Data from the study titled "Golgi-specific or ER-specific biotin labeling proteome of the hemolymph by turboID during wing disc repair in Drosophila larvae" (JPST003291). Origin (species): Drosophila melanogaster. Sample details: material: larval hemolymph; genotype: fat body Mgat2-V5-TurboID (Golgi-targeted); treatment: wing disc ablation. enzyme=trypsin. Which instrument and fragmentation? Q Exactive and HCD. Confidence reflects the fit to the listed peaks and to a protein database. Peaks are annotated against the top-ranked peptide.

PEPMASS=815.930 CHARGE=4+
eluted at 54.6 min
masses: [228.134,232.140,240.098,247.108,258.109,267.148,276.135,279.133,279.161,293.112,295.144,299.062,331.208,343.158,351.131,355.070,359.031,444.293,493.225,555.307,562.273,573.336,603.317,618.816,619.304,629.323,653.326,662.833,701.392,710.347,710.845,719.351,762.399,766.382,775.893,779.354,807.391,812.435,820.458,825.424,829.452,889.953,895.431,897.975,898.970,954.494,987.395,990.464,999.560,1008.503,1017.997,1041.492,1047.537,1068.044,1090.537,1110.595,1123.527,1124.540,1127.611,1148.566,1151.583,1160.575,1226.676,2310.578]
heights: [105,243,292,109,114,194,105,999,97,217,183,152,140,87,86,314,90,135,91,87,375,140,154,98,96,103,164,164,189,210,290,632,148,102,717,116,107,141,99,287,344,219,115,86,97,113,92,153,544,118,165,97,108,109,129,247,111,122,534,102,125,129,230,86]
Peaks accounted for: 775.89 = b13^2, 719.35 = b12^2, 999.56 = y9, 1127.61 = y10, 562.27 = b9^2, 829.45 = y7, 240.10 = int(EQ-18), 710.85 = b12-17^2, 825.42 = b14^2, 1110.60 = y10-17, 232.14 = y2, 1226.68 = y11, 889.95 = b15^2, 710.35 = b12-18^2, 701.39 = y6, 1018.00 = b17^2, 653.33 = b11-18^2, 812.44 = y7-17, 573.34 = y5, 331.21 = y3, 444.29 = y4, 1151.58 = b20-17^2, 1124.54 = b9+i, 1008.50 = b8, 895.43 = b7, 258.11 = int(EQ), 1123.53 = b9, 228.13 = int(NL), 629.32 = b5, 766.38 = b6, 618.82 = b10^2, 555.31 = y10-18^2
Top candidate: TRIEEHELDLSNLVEQQVQGIQQEIVGR
Confidence in the match: very high, 99%
Alternative assignments: none
Mods: none; Elemental formula: C138H230N42O49; Calculated monoisotopic mass: 3259.6797 Da; Share of listed intensity explained: 60%; Protein: Fat-body protein 1 (Fbp1, Q04691); Location: 803-830; Neutral mass: 3259.691 Da; Residues the ladder does not order: T1-E5, S11-N12, G20-I21, G27-R28